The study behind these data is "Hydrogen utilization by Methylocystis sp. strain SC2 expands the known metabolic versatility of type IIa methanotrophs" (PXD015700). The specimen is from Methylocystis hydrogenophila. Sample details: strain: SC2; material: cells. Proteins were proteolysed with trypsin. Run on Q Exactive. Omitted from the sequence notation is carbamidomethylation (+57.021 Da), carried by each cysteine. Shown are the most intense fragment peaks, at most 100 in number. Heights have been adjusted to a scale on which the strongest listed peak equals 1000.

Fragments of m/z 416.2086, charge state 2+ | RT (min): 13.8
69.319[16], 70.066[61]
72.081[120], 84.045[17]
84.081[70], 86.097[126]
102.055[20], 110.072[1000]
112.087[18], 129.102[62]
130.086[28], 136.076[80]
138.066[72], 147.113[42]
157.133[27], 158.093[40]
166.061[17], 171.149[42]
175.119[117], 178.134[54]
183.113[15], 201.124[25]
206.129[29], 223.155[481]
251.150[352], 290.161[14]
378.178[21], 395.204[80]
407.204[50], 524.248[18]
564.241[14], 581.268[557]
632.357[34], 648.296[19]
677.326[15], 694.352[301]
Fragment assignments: y1 +R at 175.119, y3 +GY at 395.204, y4 +E at 524.248, y5 +G at 581.268, y6 +L at 694.352, b2 +HL at 251.150, y1-NH3 at 158.093, y3-NH3 at 378.178, y5-NH3 at 564.241, y6-NH3 at 677.326, b3-H2O at 290.161, a2 at 223.155, parent-H2O++ at 407.204, Imm-E-H2O at 84.045, Imm-L/I at 86.097, Imm-E at 102.055, Imm-H at 110.072, Imm-R-NH3 at 112.087, Imm-Y at 136.076
Candidates, best first:
#1 HLGEGYR (99%)
Theoretical neutral mass: 830.4035 Da | Matched intensity: 82% | Neutral mass: 830.403 Da | Residues the ladder does not order: G5-Y6